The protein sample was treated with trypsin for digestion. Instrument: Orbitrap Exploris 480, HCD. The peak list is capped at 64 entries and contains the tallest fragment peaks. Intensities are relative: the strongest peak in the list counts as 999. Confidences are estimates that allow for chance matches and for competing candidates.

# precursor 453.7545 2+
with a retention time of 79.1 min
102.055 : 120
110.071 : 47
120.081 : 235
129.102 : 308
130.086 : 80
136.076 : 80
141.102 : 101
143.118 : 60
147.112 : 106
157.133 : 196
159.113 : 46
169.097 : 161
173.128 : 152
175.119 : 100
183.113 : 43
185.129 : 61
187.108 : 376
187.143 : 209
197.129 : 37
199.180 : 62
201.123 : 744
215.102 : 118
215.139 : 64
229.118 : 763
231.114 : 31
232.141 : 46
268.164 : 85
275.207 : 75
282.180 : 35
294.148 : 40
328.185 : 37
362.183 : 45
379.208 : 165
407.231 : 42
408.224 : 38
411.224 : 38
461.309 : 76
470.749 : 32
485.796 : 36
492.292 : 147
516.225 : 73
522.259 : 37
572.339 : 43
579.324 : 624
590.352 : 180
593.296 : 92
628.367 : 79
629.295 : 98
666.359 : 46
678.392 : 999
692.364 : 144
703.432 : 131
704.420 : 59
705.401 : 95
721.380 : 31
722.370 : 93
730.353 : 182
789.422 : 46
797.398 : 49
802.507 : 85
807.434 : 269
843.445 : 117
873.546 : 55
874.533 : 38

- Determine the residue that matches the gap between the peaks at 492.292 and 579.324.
  That is a gap of 87.032, so it matches serine (S) (residue mass 87.032).

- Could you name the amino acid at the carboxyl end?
  Arginine, symbol R.

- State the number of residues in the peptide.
  8 residues.

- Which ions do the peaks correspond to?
  175.12 y1, 232.14 y2, 379.21 y3, 492.29 y4, 579.32 y5, 678.39 y6, 807.43 y7, 229.12 b2, 328.19 b3, 362.18 y3-NH3, 789.42 y7-H2O, 201.12 a2, 159.11 internal-VS-CO, 169.10 internal-VS-H2O, 187.11 internal-VS, 102.06 imm E, 120.08 imm F

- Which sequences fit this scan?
  VEVSIFGR, probability 99%
Further peaks fit a co-eluting peptide: TIRPM[Oxidation]DLPAVIESVKK (4+), giving 147.11 y1, 215.14 b2, 275.21 y2, 461.31 y4, 590.35 y5, 703.43 y6, 730.35 b6, 802.51 y7